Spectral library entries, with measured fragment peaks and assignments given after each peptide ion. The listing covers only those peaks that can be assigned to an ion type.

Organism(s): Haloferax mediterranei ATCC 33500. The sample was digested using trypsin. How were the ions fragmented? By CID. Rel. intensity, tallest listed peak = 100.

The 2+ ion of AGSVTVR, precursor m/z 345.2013
101.070 12 a2
129.064 100 b2
145.061 13 internal-GS
216.100 18 b3
272.161 57 y5-18^2
274.187 27 y2
297.154 20 b4-18
300.674 48 y6-18^2
336.194 42 precursor-18^2
375.236 82 y3
474.302 65 y4
561.334 29 y5
600.343 25 y6-18
618.349 36 y6
Chance of being right: 0.99

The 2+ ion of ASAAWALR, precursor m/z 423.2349
131.081 53 a2
141.064 14 b2-18
159.078 100 b2
175.119 52 y1
212.103 69 b3-18
230.112 27 b3
258.124 29 internal-AW
273.157 17 a4
301.149 24 b4
359.239 49 y3
387.715 7 y7^2
414.229 21 precursor-18^2
545.318 95 y4
616.357 56 y5
687.392 78 y6
774.431 18 y7
Chance of being right: 0.99

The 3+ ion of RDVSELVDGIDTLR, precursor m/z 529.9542
72.080 97 imm V
86.096 100 imm L/I
102.053 11 imm E
175.117 12 y1
215.101 13 internal-DV
350.682 9 b6^2
389.245 13 y3
395.203 11 y7^2
400.218 14 b7^2
458.227 9 b4
504.278 36 y4
587.277 47 b5
674.386 42 y6
700.363 64 b6
781.408 8 b7-18
789.410 46 y7
799.428 9 b7
Chance of being right: 0.99

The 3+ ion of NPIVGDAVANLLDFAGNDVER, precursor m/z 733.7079
72.079 19 imm V
86.096 100 imm L/I
87.055 33 a1
120.080 26 imm F
175.119 13 y1
183.147 7 internal-PI-28
186.087 11 internal-AN
211.145 18 internal-PI
342.201 14 internal-LLD
424.257 10 b4
667.342 13 b7
689.322 41 y6
760.364 26 y7
766.411 15 b8
837.448 14 b9
907.426 16 y8
951.487 15 b10
1022.457 21 y9
1064.573 11 b11
1135.542 13 y10
Chance of being right: 0.98